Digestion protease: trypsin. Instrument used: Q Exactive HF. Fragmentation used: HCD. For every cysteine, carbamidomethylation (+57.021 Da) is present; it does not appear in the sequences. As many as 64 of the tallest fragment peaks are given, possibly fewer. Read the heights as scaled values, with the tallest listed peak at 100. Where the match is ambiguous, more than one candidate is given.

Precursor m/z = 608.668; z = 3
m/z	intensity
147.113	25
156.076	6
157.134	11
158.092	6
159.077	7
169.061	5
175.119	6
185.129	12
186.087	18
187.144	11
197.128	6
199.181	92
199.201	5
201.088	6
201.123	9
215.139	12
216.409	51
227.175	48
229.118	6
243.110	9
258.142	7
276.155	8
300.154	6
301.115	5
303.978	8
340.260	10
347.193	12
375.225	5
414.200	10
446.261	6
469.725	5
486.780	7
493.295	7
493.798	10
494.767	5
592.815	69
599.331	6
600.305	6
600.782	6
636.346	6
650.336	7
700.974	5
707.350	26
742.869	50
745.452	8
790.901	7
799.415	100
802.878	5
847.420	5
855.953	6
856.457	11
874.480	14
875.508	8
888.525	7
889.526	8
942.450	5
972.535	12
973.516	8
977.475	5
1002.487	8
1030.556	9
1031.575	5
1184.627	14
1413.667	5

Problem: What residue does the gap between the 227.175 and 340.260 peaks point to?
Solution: The gap equals 113.085 and corresponds to leucine or isoleucine (L/I), which has a residue mass of 113.084.

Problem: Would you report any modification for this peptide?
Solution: None.

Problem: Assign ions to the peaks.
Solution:
- 147.113: y1
- 157.134: LA-CO internal
- 158.092: AN-CO internal
- 185.129: LA internal
- 186.087: AN internal
- 199.181: a2
- 201.088: AE internal
- 227.175: b2
- 258.142: y2-H2O
- 276.155: y2
- 300.154: VAE internal
- 301.115: AND internal
- 340.260: b3
- 347.193: y3
- 414.200: LAND internal
- 446.261: y4
- 486.780: y9 2+
- 592.815: y11 2+
- 650.336: y12 2+
- 707.350: y13 2+
- 742.869: y14 2+
- 790.901: y15-NH3 2+
- 799.415: y15 2+
- 855.953: y16 2+
- 856.457: y16 2+ iso1
- 972.535: y9
- 1184.627: y11

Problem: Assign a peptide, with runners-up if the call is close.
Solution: {"IILANDPDADRLAVAEK": 0.99}

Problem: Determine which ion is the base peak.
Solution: The ion observed at m/z 799.415 is y15 2+. It represents the last 15 residues (LANDPDADRLAVAEK), charge 2+.